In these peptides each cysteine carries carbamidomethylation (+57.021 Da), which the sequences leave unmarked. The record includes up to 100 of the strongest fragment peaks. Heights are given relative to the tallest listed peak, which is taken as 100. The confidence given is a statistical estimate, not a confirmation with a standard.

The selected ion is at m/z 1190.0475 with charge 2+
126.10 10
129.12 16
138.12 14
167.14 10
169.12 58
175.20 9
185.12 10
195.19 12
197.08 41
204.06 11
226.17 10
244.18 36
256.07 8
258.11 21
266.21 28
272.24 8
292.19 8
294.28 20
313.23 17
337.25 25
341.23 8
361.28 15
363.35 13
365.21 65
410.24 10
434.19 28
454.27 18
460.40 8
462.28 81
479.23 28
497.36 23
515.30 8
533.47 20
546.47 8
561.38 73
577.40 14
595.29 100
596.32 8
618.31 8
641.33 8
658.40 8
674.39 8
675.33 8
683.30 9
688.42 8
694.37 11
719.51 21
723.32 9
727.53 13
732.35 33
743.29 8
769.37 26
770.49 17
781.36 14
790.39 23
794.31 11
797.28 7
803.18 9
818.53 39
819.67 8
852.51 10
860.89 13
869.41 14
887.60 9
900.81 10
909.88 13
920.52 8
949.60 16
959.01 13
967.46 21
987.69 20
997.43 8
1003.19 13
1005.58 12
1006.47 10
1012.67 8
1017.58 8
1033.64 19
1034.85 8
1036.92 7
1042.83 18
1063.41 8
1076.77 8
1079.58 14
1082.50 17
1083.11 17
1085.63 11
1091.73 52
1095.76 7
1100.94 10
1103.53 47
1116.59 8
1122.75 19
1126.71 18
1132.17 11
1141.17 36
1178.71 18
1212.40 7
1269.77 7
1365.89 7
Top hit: VPPAPVPCPPPS(+79.97)PGPSAVPSS(+79.97)PK - good
Molecular formula: C101H161N25O35P2S
Monoisotopic mass: 2378.0783 Da
Precursor mass error: +0.9 ppm
Bond coverage: 14 of 22
Stretches of unproven order: V1-P2, P11-S12, P15-A17, P19-S21, P22-K23
Peak identities: 595.29 [y5], 462.28 [b5], 561.38 [b6], 365.21 [b4], 169.12 [a2], 1103.53 [y11], 197.08 [b2], 818.53 [b8], 1141.17 [parent-H3PO4++], 244.18 [y2], 732.35 [y15-H3PO4++], 434.19 [a5], 266.21 [a3], 337.25 [a4], 497.36 [y5-H3PO4], 790.39 [a8], 294.28 [b3], 1178.71 [b12-H3PO4], 313.23 [y3-H3PO4], 949.60 [y9], 129.12 [y1-H2O], 781.36 [y15++], 909.88 [y17++], 1005.58 [y11-H3PO4], 694.37 [y6], 1006.47 [y10], 852.51 [y8 or y16-H2O++], 226.17 [y2-H2O], 1012.67 [b10], 658.40 [b7], 819.67 [b8 iso1], 641.33 [b7-NH3], 1269.77 [y13-H3PO4]

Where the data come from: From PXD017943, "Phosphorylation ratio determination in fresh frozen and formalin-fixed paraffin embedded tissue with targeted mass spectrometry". This one is from Homo sapiens. The sample: material: formalin-fixed paraffin-embedded brain tissue; clinical group: glioblastoma multiforme. Measured on Orbitrap Fusion Lumos. Fragments were measured at unit resolution, so match them within 0.5 m/z.